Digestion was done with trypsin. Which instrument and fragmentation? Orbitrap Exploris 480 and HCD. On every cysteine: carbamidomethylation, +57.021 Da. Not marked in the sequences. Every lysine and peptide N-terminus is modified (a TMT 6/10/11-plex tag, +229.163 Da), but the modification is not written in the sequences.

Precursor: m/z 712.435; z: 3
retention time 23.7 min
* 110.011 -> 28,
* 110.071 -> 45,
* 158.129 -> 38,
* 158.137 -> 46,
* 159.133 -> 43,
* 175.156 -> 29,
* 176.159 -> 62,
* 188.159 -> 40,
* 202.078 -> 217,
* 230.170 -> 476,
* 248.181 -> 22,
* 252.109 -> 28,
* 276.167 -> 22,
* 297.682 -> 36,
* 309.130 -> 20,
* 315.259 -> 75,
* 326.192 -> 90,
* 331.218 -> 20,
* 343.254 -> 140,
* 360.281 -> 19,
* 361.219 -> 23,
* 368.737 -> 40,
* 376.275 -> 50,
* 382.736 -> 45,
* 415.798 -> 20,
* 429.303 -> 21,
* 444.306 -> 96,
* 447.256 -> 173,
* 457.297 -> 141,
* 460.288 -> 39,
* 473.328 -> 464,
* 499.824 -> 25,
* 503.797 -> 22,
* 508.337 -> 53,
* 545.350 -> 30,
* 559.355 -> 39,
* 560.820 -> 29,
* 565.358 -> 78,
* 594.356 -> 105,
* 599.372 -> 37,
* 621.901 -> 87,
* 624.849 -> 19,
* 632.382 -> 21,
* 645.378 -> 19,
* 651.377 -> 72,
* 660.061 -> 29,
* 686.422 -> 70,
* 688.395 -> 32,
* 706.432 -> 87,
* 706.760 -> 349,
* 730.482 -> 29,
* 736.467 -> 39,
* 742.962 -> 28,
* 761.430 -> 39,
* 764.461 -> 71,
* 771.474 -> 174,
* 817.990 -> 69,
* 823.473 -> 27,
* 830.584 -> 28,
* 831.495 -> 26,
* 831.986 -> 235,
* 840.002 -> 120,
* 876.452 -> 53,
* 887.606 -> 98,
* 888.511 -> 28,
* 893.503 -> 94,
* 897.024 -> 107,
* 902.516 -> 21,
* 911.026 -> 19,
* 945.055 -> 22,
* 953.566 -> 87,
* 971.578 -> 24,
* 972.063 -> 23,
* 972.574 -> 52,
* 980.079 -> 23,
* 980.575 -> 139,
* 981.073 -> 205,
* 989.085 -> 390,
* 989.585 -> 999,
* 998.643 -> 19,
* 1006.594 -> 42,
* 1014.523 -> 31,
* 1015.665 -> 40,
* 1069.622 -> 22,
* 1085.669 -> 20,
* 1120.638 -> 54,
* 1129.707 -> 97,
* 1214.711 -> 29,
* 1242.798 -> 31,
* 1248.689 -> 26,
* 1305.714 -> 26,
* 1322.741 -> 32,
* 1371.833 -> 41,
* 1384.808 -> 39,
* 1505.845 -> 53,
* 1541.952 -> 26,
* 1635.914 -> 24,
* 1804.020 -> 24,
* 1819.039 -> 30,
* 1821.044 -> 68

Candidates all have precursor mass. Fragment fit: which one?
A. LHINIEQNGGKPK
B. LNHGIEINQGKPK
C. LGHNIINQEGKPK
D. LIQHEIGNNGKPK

B
The matched b and y ions number 12 for A, 37 for B, 19 for C and 12 for D.

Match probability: 99%
Assignments: immonium H = 110.07, tag ion = 230.17, internal NH = 252.11, b3(2+) = 297.68, internal NHG = 309.13, a1 = 315.26, b4(2+) = 326.19, b1 = 343.25, y1 = 376.28, b5(2+) = 382.74, y3(2+) = 415.80, a2 = 429.30, y4(2+) = 444.31, b6(2+) = 447.26, b2 = 457.30, y2 = 473.33, y5-17(2+) = 499.82, b7(2+) = 503.80, y5(2+) = 508.34, b8(2+) = 560.82, y6(2+) = 565.36, b3 = 594.36, y7(2+) = 621.90, b9(2+) = 624.85, b4 = 651.38, y8(2+) = 686.42, p-18(3+) = 706.43, p-17(3+) = 706.76, a5 = 736.47, y9(2+) = 742.96, b5 = 764.46, y10(2+) = 771.47, b11-17(2+) = 823.47, y3 = 830.58, y11-17(2+) = 831.50, b11(2+) = 831.99, y11(2+) = 840.00, y4 = 887.61, y12-17(2+) = 888.51, b6 = 893.50, y12(2+) = 897.02, y5-17 = 998.64, b7 = 1006.59, y5 = 1015.67, b8 = 1120.64, y6 = 1129.71, y7 = 1242.80, b9 = 1248.69, b10 = 1305.71, y8 = 1371.83, y10 = 1541.95